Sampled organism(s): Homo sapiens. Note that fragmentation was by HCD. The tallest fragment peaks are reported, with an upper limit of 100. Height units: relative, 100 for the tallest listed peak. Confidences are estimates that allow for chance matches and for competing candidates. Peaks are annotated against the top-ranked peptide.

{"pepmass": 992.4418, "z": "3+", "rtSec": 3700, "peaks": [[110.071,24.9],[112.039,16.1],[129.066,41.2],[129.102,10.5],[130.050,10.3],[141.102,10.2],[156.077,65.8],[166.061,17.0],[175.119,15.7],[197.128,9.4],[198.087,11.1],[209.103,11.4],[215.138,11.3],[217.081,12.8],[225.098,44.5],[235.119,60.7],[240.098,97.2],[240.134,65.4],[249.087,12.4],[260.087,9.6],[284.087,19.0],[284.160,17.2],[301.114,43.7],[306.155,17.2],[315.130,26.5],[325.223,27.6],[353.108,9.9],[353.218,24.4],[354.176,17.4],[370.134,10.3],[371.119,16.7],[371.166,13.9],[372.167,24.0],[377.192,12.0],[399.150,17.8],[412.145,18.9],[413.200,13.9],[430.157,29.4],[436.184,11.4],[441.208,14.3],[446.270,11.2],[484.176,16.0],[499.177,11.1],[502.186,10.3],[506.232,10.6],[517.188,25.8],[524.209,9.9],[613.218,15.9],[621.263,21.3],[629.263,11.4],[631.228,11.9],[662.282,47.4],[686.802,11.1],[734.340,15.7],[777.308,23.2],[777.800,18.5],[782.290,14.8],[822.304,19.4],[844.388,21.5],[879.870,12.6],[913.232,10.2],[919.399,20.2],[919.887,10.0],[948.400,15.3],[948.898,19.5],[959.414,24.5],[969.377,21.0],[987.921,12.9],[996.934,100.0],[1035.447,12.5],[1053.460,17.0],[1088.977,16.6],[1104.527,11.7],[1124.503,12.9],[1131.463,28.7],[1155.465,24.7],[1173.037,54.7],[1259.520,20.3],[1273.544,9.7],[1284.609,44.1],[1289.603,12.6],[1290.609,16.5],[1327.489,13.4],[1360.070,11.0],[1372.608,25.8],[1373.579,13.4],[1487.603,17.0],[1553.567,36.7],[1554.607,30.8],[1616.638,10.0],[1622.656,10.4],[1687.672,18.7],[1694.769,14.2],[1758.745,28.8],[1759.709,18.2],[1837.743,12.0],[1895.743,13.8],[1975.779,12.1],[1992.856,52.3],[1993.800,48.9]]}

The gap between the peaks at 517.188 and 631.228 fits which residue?
Observed difference: 114.040. Matching residue: asparagine (N). Residue mass: 114.043.

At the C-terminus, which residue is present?
H = histidine.

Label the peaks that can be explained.
156.077: y1
371.166: y3
844.388: y6
959.414: y7
1131.463: y9
1259.520: y10
1372.608: y11
686.802: y11^2
1758.745: y15
879.870: y15^2
948.400: y16^2
1992.856: y17
996.934: y17^2
1124.503: y20^2
1173.037: y21^2
130.050: b1
315.130: b3
430.157: b4
517.188: b5
631.228: b6
621.263: y10-H2O^2
987.921: y17-H2O^2
240.098: b2-H2O
412.145: b4-H2O
499.177: b5-H2O
613.218: b6-H2O
782.290: b8-NH3
240.134: int(PAA)
260.087: int(GDS)
301.114: int(QGD)
306.155: int(PHA)
353.218: int(PAAI)
354.176: int(NPAA)
377.192: int(PHAA)
506.232: int(PHAAE)
110.071: imm. H
948.898: y16^2 M+1

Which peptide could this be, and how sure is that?
[+42.0106]-SQGDSNPAAIPHAAEDIQGDDRWMSQH (99%)
Likely also present: LTSEPEGDWFC[+57.0215]PEC[+57.0215]EK, 2+, precursor 992.41. Ions: b2 215.138, y3 436.184, y5 662.282, y7 969.377, y8 1155.465